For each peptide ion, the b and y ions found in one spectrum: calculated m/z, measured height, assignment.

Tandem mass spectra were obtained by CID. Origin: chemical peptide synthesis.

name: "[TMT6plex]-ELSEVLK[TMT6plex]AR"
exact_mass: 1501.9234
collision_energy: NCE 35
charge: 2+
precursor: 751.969
ms2:
  246.16: 6  # y2
  358.75: 9  # y4^2
  359.21: 85  # b1
  408.29: 9  # y5^2
  472.30: 55  # b2
  472.81: 9  # y6^2
  516.32: 6  # y7^2
  559.33: 33  # b3
  572.87: 70  # y8^2
  603.41: 30  # y3
  629.39: 73  # b7^2
  664.91: 70  # b8^2
  688.37: 85  # b4
  716.50: 48  # y4
  787.44: 45  # b5
  815.57: 88  # y5
  900.52: 30  # b6
  944.61: 36  # y6
  1031.64: 100  # y7
  1144.73: 97  # y8
  1257.78: 27  # b7
  1328.82: 55  # b8

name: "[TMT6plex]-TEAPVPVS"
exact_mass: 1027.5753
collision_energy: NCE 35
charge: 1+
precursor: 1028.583
ms2:
  331.22: 2  # b1
  460.26: 19  # b2
  498.29: 1  # y5
  531.30: 32  # b3
  569.33: 2  # y6
  628.35: 14  # b4
  727.42: 100  # b5
  824.47: 3  # b6
  923.54: 56  # b7

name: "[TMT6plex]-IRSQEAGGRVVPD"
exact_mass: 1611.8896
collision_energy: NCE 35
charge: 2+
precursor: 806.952
ms2:
  231.10: 2  # y2
  330.17: 1  # y3
  343.25: 4  # b1
  429.23: 1  # y4
  457.77: 7  # b6^2
  499.36: 9  # b2
  514.79: 1  # b8^2
  585.34: 8  # y5
  586.39: 3  # b3
  592.84: 58  # b9^2
  635.83: 6  # y12^2
  642.36: 30  # y6
  691.91: 100  # b11^2
  699.38: 6  # y7
  714.45: 6  # b4
  740.43: 74  # b12^2
  770.42: 36  # y8
  843.49: 33  # b5
  899.46: 4  # y9
  914.53: 2  # b6
  971.55: 3  # b7
  1027.52: 4  # y10
  1028.57: 4  # b8
  1114.55: 15  # y11
  1382.81: 2  # b11

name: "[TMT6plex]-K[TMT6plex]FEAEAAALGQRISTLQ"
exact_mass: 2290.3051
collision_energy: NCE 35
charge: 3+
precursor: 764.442
ms2:
  260.16: 4  # y2
  294.22: 2  # b1^2
  361.21: 2  # y3
  367.75: 2  # b2^2
  432.27: 23  # b3^2
  448.24: 3  # y4
  467.79: 9  # b4^2
  508.30: 1  # y9^2
  532.31: 53  # b5^2
  543.82: 1  # y10^2
  561.32: 3  # y5
  567.83: 30  # b6^2
  587.43: 3  # b1
  603.35: 100  # b7^2
  638.87: 68  # b8^2
  695.41: 27  # b9^2
  717.43: 8  # y6
  723.92: 12  # b10^2
  734.50: 4  # b2
  787.95: 4  # b11^2
  845.48: 10  # y7
  852.95: 2  # y16^2
  863.54: 3  # b3
  866.00: 13  # b12^2
  902.51: 51  # y8
  922.54: 36  # b13^2
  934.58: 3  # b4
  966.06: 37  # b14^2
  1015.59: 21  # y9
  1016.58: 60  # b15^2
  1063.62: 4  # b5
  1073.13: 79  # b16^2
  1086.63: 16  # y10
  1134.66: 2  # b6
  1157.66: 10  # y11
  1205.69: 3  # b7
  1228.70: 6  # y12
  1276.73: 3  # b8
  1357.74: 2  # y13
  1428.78: 3  # y14